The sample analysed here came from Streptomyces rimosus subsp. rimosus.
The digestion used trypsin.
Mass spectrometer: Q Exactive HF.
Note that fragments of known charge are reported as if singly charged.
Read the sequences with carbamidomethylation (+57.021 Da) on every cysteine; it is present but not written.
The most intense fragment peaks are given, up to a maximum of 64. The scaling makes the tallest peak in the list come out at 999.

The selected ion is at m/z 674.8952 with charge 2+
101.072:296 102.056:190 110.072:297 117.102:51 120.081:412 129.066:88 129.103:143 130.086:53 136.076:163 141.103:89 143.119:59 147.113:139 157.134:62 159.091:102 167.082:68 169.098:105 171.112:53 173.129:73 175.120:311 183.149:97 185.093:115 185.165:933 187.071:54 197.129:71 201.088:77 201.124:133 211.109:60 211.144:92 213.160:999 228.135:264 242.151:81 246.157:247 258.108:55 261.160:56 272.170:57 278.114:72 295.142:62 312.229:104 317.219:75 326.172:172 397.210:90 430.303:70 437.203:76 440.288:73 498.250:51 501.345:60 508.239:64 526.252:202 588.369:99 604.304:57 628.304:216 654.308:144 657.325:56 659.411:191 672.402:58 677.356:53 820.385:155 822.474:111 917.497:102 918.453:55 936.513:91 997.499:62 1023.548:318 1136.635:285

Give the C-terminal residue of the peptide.
Lysine, written K.

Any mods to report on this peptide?
None.

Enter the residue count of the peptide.
Residue count: 13.

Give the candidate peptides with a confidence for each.
LVLSNYASALGIK - 0.99

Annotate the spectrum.
* 129.10 = y1-H2O
* 130.09 = y1-NH3
* 136.08 = immonium Y
* 147.11 = y1
* 185.17 = a2
* 213.16 = b2
* 242.15 = internal ALG
* 317.22 = y3
* 430.30 = y4
* 501.35 = y5
* 588.37 = y6
* 659.41 = y7
* 822.47 = y8
* 936.51 = y9
* 1023.55 = y10
* 1136.64 = y11

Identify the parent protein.
Secreted protein (SRIMR7_04280, A0ABY3YVA6), residues 266 to 278.